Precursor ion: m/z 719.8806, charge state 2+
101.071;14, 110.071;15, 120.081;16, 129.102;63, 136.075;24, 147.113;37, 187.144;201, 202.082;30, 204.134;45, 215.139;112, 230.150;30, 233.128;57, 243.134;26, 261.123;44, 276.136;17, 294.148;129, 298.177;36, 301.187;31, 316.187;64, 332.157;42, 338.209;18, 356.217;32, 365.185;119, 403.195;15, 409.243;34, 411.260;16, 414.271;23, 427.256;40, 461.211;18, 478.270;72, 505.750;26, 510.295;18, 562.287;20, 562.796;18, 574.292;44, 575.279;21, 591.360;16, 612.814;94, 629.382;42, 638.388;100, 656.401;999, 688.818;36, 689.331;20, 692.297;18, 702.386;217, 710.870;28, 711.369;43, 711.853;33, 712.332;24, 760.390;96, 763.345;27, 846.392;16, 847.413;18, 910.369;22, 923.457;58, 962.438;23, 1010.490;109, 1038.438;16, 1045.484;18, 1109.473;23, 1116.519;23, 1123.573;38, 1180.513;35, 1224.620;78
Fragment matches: y1 (147.113), y2 (204.134), y5 (575.279), y7 (760.390), y8 (923.457), y9 (1010.490), y9^2 (505.750), y10 (1123.573), y10^2 (562.287), y11 (1224.620), y11^2 (612.814), b2 (215.139), b3 (316.187), y1-18 (129.102), b3-18 (298.177), b4-18 (411.260), a2 (187.144), precursor-18^2 (710.870), precursor-17^2 (711.369), Q immonium (101.071), Y immonium (136.075)
Likeliest peptide: TITLSYGKNEQGK
Assignment confidence: 99%
Modified residues: none
Calculated monoisotopic mass: 1437.7464 Da
Precursor error: +0.2 ppm
Share of listed intensity explained: 32%
Cleavages seen: 8 of 12
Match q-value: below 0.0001
Neutral mass: 1437.747 Da
Stretches of unproven order: T1-I2, G7-K8, N9-Q11

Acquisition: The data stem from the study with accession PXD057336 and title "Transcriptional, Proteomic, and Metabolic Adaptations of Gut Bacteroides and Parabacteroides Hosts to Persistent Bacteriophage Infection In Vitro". Digestion enzyme: trypsin. Acquisition: HCD on Orbitrap Exploris 480.